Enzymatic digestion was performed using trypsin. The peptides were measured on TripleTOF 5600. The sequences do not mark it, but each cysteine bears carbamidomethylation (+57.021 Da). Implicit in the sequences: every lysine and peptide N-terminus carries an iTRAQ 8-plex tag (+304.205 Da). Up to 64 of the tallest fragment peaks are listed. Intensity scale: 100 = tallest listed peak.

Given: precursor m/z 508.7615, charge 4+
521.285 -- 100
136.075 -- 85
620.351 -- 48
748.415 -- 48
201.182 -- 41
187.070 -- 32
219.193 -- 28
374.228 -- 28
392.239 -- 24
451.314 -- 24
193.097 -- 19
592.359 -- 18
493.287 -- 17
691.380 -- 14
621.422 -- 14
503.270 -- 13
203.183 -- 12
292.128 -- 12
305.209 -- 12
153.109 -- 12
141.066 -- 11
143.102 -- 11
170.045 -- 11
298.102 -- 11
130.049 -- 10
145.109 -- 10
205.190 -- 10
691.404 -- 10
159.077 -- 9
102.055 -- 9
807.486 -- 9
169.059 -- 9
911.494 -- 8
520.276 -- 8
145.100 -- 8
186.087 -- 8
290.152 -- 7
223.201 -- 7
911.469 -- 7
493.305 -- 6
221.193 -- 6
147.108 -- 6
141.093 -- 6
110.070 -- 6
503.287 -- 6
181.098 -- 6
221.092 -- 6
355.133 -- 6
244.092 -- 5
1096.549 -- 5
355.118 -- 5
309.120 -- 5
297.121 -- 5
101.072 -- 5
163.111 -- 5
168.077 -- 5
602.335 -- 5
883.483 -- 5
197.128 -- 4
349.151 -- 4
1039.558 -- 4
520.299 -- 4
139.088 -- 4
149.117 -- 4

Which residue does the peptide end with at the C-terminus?
Lysine, i.e. K.

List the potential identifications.
#1 SEVAGYQGEGELGK: 0.99

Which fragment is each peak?
y1	451.314
y3	621.422
y5	807.486
b1	392.239
b2	521.285
b3	620.351
b4	691.404
b5	748.415
b6	911.469
b8	1096.549
b2-H2O	503.270
b3-H2O	602.335
a2	493.287
a3	592.359
a6	883.483
internal GE-CO	159.077
internal GE-H2O	169.059
internal QG	186.087
internal GE	187.070
internal GY-CO	193.097
internal GY	221.092
internal GEG	244.092
internal YQ	292.128
internal GYQ	349.151
immonium Q	101.072
immonium E	102.055
immonium Y	136.075
cleaved tag	305.209

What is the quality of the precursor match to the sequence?
Since the calculated m/z is 508.7756, the error works out to -27.8 ppm.

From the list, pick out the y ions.
y1, y3 and y5.